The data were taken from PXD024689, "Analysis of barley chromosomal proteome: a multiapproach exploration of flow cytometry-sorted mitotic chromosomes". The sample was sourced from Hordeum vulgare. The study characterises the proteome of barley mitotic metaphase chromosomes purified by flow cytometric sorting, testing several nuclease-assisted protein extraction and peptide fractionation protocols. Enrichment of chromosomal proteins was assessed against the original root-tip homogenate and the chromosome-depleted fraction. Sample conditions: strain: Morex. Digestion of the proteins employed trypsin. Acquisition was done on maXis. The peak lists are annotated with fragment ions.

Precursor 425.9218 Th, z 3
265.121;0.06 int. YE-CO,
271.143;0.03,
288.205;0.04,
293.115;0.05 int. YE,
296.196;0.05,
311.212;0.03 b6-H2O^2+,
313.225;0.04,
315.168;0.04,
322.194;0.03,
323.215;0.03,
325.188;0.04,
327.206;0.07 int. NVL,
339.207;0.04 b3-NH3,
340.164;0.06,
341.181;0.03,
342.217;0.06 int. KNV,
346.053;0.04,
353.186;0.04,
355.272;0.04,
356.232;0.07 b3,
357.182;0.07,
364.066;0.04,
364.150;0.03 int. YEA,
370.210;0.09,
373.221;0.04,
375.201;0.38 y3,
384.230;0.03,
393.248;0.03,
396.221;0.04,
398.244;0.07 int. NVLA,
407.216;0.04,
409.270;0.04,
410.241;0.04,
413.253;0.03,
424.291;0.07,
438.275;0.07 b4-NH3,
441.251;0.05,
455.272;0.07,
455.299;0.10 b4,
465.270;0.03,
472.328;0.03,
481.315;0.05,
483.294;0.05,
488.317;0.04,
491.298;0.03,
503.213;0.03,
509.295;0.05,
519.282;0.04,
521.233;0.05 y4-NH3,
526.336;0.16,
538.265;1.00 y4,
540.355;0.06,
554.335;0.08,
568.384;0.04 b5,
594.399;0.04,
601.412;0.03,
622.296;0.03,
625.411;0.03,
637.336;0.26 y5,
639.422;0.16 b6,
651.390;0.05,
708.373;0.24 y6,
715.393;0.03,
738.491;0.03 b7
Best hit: IKNVLAVYEAR
Estimated confidence: 99%
Matched intensity: 58%
Species: Hordeum vulgare
Neutral mass: 1274.744 Da
Stretches of unproven order: I1-N3, E9-R11